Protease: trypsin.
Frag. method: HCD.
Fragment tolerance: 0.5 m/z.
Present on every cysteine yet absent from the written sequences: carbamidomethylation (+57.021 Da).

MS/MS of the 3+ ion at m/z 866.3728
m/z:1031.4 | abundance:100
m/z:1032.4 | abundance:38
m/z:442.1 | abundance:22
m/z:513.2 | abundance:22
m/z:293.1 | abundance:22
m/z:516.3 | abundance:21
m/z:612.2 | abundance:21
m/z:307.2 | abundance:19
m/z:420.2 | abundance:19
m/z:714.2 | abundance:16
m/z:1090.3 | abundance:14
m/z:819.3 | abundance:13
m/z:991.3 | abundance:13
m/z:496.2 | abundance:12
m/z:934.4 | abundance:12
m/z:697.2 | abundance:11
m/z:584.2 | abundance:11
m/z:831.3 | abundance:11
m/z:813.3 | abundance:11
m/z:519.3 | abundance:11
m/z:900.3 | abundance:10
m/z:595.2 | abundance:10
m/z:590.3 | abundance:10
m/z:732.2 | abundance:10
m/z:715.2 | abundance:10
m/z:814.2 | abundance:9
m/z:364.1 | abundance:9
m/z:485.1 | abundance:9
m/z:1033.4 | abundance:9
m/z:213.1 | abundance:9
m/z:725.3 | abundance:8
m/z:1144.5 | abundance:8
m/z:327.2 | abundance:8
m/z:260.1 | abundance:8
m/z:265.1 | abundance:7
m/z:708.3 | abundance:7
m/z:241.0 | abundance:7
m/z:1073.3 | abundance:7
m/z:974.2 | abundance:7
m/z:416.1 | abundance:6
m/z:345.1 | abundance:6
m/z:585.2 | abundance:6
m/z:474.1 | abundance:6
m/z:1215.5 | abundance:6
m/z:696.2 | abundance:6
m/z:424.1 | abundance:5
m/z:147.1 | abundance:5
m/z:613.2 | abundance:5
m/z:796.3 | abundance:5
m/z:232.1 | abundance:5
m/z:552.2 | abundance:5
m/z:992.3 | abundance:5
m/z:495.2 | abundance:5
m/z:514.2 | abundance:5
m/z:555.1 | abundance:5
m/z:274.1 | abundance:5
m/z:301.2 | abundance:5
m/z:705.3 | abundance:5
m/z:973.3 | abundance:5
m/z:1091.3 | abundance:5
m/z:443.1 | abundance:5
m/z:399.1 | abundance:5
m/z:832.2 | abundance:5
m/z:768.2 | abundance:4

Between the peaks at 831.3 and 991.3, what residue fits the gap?
Measured gap 160.0 versus residue mass 160.0: a match to cysteine (C) with carbamidomethylation.

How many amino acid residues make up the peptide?
22 residues long.

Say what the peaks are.
y1 at 147.1; y2 at 307.2; y3 at 420.2; y4 at 519.3; y4++ at 260.1; y5 at 590.3; y6 at 705.3; y7 at 819.3; y8 at 934.4; y9 at 1031.4; y9++ at 516.3; y10 at 1144.5; y11 at 1215.5; b6 at 732.2; b7 at 831.3; b8 at 991.3; b8++ at 496.2; b9 at 1090.3; b2-H2O at 241.0; b4-H2O at 485.1; b6-H2O at 714.2; b7-H2O at 813.3; b8-H2O at 973.3; b8-NH3 at 974.2; b9-NH3 at 1073.3; b8 isotope at 992.3; y9 isotope at 1032.4; b9 isotope at 1091.3

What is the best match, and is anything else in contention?
1) EEEDNDVCVYEALPDNDAVLCK | 99%

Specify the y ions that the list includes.
y1, y2, y3, y4, y5, y6, y7, y8, y9, y10 and y11.